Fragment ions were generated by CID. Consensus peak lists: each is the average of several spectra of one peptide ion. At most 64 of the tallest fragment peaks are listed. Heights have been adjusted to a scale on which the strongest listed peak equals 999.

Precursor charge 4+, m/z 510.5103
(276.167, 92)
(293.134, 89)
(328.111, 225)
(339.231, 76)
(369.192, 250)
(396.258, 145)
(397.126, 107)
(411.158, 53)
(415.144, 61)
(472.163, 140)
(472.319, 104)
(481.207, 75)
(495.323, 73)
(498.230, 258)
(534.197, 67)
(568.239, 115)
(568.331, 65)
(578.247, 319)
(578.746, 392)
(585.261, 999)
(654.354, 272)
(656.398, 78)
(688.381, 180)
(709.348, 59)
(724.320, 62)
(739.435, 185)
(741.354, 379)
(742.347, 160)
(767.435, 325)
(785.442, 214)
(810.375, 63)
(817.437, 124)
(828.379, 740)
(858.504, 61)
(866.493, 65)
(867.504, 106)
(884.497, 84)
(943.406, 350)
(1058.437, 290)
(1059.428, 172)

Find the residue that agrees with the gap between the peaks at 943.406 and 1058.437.
Subtraction gives 115.031, which matches the residue mass of aspartate (D) (115.027).

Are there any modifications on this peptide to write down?
None.

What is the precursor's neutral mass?
M = (m/z − 1.00728) × 4 = 2038.012 Da.

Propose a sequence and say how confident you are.
ELFKPGLVPDDSGVSEGHR
Assignment confidence: 99%

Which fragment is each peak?
585.261 [y5], 828.379 [y8], 578.746 [y11^2+ M+1], 741.354 [y7], 943.406 [y9], 767.435 [b7-18], 578.247 [y11^2+], 1058.437 [y10], 654.354 [b6-18], 498.230 [y4], 369.192 [y3], 328.111 [PDD internal], 785.442 [b7], 1059.428 [y10 M+1], 742.347 [y7 M+1], 396.258 [KPGL internal], 472.163 [PDDSG internal], 568.239 [y5-17], 276.167 [FK internal], 293.134 [y5^2+], 884.497 [b8], 481.207 [y4-17], 866.493 [b8-18], 810.375 [y8-18], 724.320 [y7-17], 415.144 [PDDS internal], 411.158 [SEGH internal]

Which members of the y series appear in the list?
y3, y4, y5, y7, y8, y9, y10 and y11.

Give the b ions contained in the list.
b7 and b8.

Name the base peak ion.
Peak m/z 585.261 -> y5: the last 5 residues (SEGHR), charge 1+.